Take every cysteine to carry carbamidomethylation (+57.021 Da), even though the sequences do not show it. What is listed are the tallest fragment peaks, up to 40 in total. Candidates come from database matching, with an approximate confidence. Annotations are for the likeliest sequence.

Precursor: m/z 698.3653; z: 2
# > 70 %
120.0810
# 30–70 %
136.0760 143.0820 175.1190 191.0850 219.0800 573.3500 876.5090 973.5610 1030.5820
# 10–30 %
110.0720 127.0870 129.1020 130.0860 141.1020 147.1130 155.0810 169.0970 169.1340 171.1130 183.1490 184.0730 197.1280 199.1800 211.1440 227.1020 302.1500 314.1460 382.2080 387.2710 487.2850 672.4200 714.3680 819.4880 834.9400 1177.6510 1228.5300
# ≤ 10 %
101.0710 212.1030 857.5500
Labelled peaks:
m/z 120.0810: immonium F
m/z 127.0870: int. GP-CO
m/z 155.0810: int. GP
m/z 175.1190: y1
m/z 191.0850: a2
m/z 212.1030: int. GPG
m/z 219.0800: b2
m/z 302.1500: int. FGP
m/z 387.2710: y3
m/z 487.2850: y8++
m/z 573.3500: y4
m/z 672.4200: y5
m/z 819.4880: y6
m/z 876.5090: y7
m/z 973.5610: y8
m/z 1030.5820: y9
m/z 1177.6510: y10
Putative peptide: SMFGPGFVWLVR
Certainty: almost certain
Formula: C68H98N16O14S
Precursor error: -0.6 ppm
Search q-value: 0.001
Source protein: Small ribosomal subunit protein mS42 (rsm26, Q7S2H6)
Protein positions: 164-175
Measured neutral mass: 1394.716 Da

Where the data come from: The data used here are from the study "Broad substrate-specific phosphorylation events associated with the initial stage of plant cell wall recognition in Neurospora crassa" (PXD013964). This one is from Neurospora crassa. Sample conditions: strain: FGSC 2489; genotype: wild type; medium: Vogel's salts, pre-grown on 2% sucrose; treatment: glucomannodextrins; dose: 2 mM; time: 2 minute. Proteins were digested with trypsin. Recorded on Q Exactive.